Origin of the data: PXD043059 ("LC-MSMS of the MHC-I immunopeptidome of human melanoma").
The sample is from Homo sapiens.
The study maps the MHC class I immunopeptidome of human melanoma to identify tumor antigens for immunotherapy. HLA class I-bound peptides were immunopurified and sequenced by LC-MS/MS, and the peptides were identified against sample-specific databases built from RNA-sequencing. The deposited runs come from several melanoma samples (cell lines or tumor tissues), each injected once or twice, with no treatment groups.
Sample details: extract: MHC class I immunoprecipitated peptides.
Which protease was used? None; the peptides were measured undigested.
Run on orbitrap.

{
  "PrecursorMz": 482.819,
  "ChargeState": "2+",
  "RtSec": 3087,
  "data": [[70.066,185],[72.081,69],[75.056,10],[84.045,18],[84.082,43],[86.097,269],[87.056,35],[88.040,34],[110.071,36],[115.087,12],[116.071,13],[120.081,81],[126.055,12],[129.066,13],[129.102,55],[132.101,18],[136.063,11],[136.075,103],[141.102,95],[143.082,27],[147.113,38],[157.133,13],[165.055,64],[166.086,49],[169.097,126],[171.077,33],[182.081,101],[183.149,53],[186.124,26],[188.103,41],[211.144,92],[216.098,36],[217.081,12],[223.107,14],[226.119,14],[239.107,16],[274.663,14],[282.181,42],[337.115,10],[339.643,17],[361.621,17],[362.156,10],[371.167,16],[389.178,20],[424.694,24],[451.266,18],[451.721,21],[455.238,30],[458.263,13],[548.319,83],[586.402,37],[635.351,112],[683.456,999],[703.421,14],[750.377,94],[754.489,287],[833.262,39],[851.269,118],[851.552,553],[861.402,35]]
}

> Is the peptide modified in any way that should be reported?
No reportable modification.

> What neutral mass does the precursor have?
The neutral mass is 963.623 Da, from (m/z − 1.00728) × 2.

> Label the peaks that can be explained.
y1 = 132.101; y5 = 586.402; y6 = 683.456; y7 = 754.489; y8 = 851.552; b2 = 211.144; b3 = 282.181; b7-NH3 = 703.421; a2 = 183.149; int PA-CO = 141.102; int PA = 169.097; int GK = 186.124; int APG = 226.119; int PAPGK = 451.266; imm P = 70.066; imm K-NH3 = 84.082; imm L/I = 86.097

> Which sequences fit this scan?
1. IPAPGKRIL (0.99)

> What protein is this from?
DNA/RNA-binding protein KIN17 (KIN, O60870), residues 336 to 344.

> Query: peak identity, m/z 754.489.
The peak at m/z 754.489 is assigned to y7, which represents the last 7 residues (APGKRIL), charge 1+.

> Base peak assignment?
For m/z 683.456, the assignment is y6: the last 6 residues (PGKRIL), charge 1+.

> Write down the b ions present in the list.
b2 and b3.